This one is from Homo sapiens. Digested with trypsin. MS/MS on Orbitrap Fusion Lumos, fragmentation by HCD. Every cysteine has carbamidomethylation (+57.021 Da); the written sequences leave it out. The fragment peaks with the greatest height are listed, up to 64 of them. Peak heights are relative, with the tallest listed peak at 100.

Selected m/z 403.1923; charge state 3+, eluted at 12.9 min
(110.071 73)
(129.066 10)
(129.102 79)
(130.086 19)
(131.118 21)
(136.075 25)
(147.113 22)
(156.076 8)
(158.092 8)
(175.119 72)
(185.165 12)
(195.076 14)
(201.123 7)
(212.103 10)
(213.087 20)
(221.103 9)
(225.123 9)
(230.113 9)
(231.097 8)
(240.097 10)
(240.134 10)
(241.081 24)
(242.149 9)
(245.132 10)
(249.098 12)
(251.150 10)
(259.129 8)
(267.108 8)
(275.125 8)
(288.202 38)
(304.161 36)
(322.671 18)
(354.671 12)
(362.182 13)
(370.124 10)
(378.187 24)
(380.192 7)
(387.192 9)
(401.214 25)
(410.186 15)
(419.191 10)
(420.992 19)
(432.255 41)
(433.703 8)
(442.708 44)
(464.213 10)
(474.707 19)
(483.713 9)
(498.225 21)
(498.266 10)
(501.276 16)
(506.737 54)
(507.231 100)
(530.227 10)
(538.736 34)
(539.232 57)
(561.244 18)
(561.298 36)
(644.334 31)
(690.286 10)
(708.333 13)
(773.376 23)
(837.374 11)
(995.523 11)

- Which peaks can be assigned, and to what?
  y1 175.119; y8-NH3++ 539.232; y3 432.255; y4 561.298; y2 304.161; y8-H2O++ 538.736; y5-CH4SO 644.334; y6-CH4SO 773.376; y7-H2O++ 474.707; y5-CH4SO++ 322.671; y6-H2O++ 410.186; y5 708.333; y5++ 354.671; y6 837.374; y6++ 419.191; y6-CH4SO++ 387.192; y7++ 483.713; b2-NH3 225.123; b2 242.149; y1-NH3 158.092

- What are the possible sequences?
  {"IQEEM(+15.99)EKER": "very strong, 99%"}

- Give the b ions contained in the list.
  b2.

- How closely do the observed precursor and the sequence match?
  Compared with the calculated m/z (403.1923), the error amounts to 0.0 ppm.

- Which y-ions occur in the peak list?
  y1, y2, y3, y4, y5, y6 and y7.